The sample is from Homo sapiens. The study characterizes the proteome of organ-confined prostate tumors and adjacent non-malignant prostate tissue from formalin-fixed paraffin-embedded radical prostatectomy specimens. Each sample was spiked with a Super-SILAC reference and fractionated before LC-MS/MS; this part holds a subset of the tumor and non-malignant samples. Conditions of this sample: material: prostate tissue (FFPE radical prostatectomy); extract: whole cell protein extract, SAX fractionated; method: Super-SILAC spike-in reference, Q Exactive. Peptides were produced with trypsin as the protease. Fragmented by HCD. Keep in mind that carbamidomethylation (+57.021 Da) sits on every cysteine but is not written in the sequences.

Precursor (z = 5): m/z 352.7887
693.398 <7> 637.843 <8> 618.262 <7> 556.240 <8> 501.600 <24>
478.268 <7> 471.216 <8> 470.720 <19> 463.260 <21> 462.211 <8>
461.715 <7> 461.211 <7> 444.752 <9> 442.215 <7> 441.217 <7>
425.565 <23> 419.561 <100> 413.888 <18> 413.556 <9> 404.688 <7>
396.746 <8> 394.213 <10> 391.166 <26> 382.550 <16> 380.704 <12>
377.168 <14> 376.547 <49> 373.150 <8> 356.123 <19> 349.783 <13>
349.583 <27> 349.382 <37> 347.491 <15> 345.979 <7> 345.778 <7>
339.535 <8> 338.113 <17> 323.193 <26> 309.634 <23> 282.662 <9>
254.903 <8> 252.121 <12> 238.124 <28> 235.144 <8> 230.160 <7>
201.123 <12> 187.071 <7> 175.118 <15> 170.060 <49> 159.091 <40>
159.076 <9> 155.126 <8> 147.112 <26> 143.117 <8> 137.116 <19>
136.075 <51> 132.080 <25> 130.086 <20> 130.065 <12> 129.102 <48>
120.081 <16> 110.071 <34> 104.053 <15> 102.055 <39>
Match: WADLEEKKDADRKR (99%)
Theoretical neutral mass: 1758.9013 Da; Intensity explained: 28%; Cleavages seen: 10 of 13; Protein: YLP motif-containing protein 1 (YLPM1, P49750); Taxon: Homo sapiens; Observed mass: 1758.907 Da; Order not fixed by the main ion series: W1-A2, A10-D11, R12-K13
Ion assignments:
| m/z | ion |
|---|---|
| 102.055 | imm(E) |
| 159.091 | imm(W) |
| 175.118 | y1+ |
| 230.160 | y3++ |
| 323.193 | y5++ |
| 339.535 | y8+++ |
| 349.382 | p-NH3^5 |
| 349.583 | p-NH3^5 iso1 |
| 349.783 | p-NH3^5 iso2 |
| 373.150 | b3+ |
| 380.704 | y6++ |
| 382.550 | y9+++ |
| 425.565 | y10+++ |
| 444.752 | y7++ |
| 463.260 | y11+++ |
| 501.600 | y12+++ |
| 637.843 | y10++ |